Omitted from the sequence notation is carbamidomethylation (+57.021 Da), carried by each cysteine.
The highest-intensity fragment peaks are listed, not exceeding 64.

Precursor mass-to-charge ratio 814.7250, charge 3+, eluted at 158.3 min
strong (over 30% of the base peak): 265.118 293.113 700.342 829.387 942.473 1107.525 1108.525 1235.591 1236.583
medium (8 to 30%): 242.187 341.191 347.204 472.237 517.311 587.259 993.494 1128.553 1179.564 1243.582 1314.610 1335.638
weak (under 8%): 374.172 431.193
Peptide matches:
* LKEAGADINTGEDWIELDMHGK | highly likely, 90%
Mods: none
Chemical formula: C105H164N28O37S
Calculated monoisotopic mass: 2441.1533 Da
Matched intensity: 37%
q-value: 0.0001
Source protein: UDP-N-acetylglucosamine 1-carboxyvinyltransferase (murA, Q88P88)
Position in protein: 269-290
Species: Pseudomonas putida
Annotation:
242.187: b2
341.191: y3
472.237: y4
587.259: y5
700.342: y6
829.387: y7
942.473: y8
1128.553: y9
1243.582: y10
1314.610: b13

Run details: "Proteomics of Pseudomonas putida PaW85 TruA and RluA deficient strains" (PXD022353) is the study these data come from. Sample organism: Pseudomonas putida KT2440. Proteins were digested with trypsin. The measurements were made on LTQ Orbitrap XL.